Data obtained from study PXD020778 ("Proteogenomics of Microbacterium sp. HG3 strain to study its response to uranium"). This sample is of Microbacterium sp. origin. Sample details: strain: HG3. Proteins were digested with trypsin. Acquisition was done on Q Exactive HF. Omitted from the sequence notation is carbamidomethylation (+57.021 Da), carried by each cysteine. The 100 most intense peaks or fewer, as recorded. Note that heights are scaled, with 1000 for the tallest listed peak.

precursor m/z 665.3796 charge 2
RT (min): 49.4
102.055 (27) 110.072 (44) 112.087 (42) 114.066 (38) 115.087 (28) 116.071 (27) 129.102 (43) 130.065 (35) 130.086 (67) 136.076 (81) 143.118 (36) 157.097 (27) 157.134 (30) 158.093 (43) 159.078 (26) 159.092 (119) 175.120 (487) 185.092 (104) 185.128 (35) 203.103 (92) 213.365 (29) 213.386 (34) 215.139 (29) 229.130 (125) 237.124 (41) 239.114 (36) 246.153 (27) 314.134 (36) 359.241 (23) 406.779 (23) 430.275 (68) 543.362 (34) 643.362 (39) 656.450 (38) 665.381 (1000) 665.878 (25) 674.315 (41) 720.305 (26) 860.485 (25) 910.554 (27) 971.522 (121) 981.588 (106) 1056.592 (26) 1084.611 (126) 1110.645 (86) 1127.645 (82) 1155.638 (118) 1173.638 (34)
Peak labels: immonium E (102.055) | immonium R-NH3 (112.087) | int. LA-CO (157.134) | y1-NH3 (158.093) | y1 (175.120) | b2-H2O (185.092) | int. LA (185.128) | b2 (203.103) | y2-NH3 (229.130) | y2 (246.153) | b3-H2O (314.134) | y3 (359.241) | y7++ (406.779) | y4 (430.275) | y5 (543.362) | y6 (656.450) | p++ (665.381) | p++ iso1 (665.878) | b6 (674.315) | y8-NH3 (910.554) | b9 (971.522) | y9-NH3 (981.588) | b10 (1084.611) | y10-NH3 (1110.645) | y10 (1127.645) | b11 (1155.638)
Plausible peptides:
#1 TTEADRILAIAR (prob. 99%)
Elemental formula: C56H100N18O19
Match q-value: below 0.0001
Protein match: DNA gyrase subunit A (gyrA, A0ACD4B600)
Neutral mass: 1328.745 Da